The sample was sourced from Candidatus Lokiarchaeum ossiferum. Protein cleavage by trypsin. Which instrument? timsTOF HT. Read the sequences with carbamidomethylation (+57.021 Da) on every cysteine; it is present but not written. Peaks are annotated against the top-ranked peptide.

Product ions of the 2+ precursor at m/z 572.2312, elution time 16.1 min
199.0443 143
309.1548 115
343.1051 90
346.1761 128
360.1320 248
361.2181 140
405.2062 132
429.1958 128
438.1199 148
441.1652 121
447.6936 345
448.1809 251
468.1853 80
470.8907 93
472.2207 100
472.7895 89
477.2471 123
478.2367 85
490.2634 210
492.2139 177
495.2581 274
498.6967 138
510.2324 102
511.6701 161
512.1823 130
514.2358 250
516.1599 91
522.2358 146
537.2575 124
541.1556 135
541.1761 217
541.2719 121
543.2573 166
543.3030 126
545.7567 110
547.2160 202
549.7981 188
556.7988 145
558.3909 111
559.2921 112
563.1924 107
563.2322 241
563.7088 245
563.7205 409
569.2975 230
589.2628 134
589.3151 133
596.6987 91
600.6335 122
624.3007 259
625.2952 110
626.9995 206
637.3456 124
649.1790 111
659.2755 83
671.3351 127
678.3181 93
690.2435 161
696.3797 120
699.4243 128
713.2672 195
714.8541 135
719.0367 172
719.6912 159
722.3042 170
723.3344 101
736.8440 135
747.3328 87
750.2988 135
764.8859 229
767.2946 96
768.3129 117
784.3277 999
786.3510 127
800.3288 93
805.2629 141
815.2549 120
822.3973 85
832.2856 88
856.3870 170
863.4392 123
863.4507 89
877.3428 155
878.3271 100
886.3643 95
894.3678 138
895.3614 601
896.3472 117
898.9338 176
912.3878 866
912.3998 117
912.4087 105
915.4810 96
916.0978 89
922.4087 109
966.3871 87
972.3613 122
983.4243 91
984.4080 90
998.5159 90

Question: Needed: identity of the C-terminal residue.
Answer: Lysine (K)

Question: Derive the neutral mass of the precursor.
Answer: (m/z − 1.00728) × 2 = 1142.448 Da.

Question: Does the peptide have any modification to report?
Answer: Negative.

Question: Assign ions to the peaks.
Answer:
- b3-NH3, 343.1051
- b3, 360.1320
- y7-H2O²⁺, 447.6936
- y7-NH3²⁺, 448.1809
- y4-H2O, 477.2471
- y4-NH3, 478.2367
- y8²⁺, 492.2139
- y4, 495.2581
- precursor-H2O²⁺, 563.2322
- precursor-NH3²⁺, 563.7205
- y5, 624.3007
- y6-NH3, 767.2946
- y6, 784.3277
- b7-H2O, 832.2856
- y7-H2O, 894.3678
- y7-NH3, 895.3614
- y7, 912.3878
- y8-NH3, 966.3871
- y8, 983.4243

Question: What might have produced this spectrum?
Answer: CAQCENSFK, probability 99%

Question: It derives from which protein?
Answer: N-acetyltransferase domain-containing protein (NEF87_002630, A0ABY6HS57), residues 228 to 236.

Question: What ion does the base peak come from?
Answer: The peak at m/z 784.3277 is y6: the last 6 residues (CENSFK), charge 1+.